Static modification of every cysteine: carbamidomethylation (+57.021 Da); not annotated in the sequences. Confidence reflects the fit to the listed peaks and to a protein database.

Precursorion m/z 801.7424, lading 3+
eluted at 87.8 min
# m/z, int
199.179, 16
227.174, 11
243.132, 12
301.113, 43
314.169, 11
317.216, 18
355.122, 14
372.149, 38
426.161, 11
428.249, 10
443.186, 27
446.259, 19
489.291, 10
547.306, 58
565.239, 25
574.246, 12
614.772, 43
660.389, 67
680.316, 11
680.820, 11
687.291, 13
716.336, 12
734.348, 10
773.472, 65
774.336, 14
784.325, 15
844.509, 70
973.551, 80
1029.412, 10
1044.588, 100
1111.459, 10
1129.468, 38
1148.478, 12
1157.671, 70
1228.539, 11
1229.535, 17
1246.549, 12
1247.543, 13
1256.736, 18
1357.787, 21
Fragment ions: 199.179 int(II-CO), 227.174 int(II), 301.113 b3, 314.169 int(LAQ(+0.98)), 317.216 y3, 355.122 b4-NH3, 372.149 b4, 426.161 b5-NH3, 428.249 y4-H2O, 443.186 b5, 446.259 y4, 547.306 y5, 660.389 y6, 773.472 y7, 844.509 y8, 973.551 y9, 1029.412 b12-NH3, 1044.588 y10, 1129.468 b13-H2O, 1157.671 y11, 1228.539 b14-H2O, 1229.535 b14-H2O iso1, 1246.549 b14, 1247.543 b14 iso1, 1256.736 y12, 1357.787 y13
Best candidate: ANDAAGDGTTTATVLAQ(+0.98)AIITEGLK
Assignment confidence: 0.99
Mods: deamidation on Q17; Theoretical neutral mass: 2402.2177 Da; Precursor error: -5.1 ppm; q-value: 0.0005; Measured neutral mass: 2402.205 Da

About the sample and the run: The protease here was trypsin. The instrument was Orbitrap Fusion Lumos, and the fragmentation method was HCD.